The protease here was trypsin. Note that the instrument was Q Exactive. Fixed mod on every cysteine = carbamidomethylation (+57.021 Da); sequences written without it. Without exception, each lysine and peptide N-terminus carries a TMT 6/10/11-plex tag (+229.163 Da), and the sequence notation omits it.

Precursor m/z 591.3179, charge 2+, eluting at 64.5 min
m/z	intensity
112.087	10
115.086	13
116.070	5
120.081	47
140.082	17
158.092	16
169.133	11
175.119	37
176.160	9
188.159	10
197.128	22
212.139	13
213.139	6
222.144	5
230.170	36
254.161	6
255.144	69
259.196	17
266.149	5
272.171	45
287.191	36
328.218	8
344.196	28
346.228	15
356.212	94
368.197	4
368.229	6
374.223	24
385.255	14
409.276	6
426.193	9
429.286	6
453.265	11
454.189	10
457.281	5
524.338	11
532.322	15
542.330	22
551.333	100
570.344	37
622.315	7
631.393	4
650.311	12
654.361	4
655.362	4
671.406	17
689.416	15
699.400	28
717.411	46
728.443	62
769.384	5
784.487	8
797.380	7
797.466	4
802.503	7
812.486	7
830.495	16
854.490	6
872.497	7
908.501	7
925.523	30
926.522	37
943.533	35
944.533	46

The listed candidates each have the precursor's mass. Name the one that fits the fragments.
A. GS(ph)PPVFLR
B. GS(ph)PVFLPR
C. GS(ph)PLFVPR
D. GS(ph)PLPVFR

Final answer: B, GS(ph)PVFLPR. Matched fragment ions of the b and y series: 5 for A, 10 for B, 6 for C and 5 for D.

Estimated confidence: 99%
Peaks accounted for: 112.087 imm(R-NH3) | 120.081 imm(F) | 158.092 y_1-NH3+ | 169.133 internal-PV-CO | 175.119 y_1+ | 197.128 internal-PV | 230.170 tag ion | 254.161 y_2-H2O+ | 255.144 y_2-NH3+ | 259.196 a_1+ | 272.171 y_2+ | 287.191 b_1+ | 344.196 internal-PVF | 356.212 b_2-H3PO4+ | 368.229 y_3-NH3+ | 385.255 y_3+ | 426.193 a_2+ | 453.265 b_3-H3PO4+ | 454.189 b_2+ | 457.281 internal-PVFL | 532.322 y_4+ | 542.330 p-H3PO4++ | 622.315 a_4+ | 631.393 y_5+ | 650.311 b_4+ | 699.400 b_5-H3PO4+ | 728.443 y_6+ | 769.384 a_5+ | 797.380 b_5+ | 797.466 y_7-H3PO4+ | 812.486 b_6-H3PO4+